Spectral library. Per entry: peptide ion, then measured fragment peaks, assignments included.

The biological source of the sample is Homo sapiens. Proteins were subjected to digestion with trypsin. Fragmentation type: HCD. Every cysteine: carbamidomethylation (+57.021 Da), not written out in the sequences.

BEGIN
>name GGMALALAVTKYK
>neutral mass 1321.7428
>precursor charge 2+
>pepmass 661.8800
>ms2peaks
104.054 -- 567 imm(M)
110.072 -- 286
115.087 -- 241
120.081 -- 373
125.071 -- 47
129.103 -- 431 y1-H2O
130.087 -- 60 y1-NH3
136.076 -- 258 imm(Y)
146.061 -- 44
147.113 -- 152 y1
157.134 -- 124 internal AL-CO
173.129 -- 120
174.056 -- 52
175.120 -- 245
185.129 -- 163 internal AL
195.077 -- 61
201.070 -- 42
230.151 -- 237 internal TK
232.141 -- 218
246.091 -- 725 b3
256.166 -- 163 internal ALA
288.135 -- 263
289.134 -- 244 a4
292.167 -- 42 y2-H2O
299.172 -- 59
304.238 -- 181
310.177 -- 175 y2
314.154 -- 44
317.129 -- 591 b4
341.162 -- 64
354.214 -- 175
359.172 -- 409
385.192 -- 289
388.166 -- 163
402.218 -- 159 a5
411.759 -- 45 y7++
425.252 -- 119
430.213 -- 109 b5
438.273 -- 207 y3
456.229 -- 62
473.256 -- 142 a6
475.162 -- 149
501.251 -- 120 b6
539.319 -- 223 y4
562.194 -- 458
572.288 -- 52
629.306 -- 114
638.389 -- 261 y5
691.254 -- 49
709.264 -- 498
709.427 -- 612 y6
713.529 -- 53
713.560 -- 45
729.911 -- 52
730.354 -- 51
747.442 -- 136
792.300 -- 144
792.376 -- 41
810.312 -- 333
822.511 -- 550 y7
893.548 -- 999 y8
923.394 -- 43
1006.631 -- 515 y9
1077.669 -- 181 y10
END
Match confidence: 0.99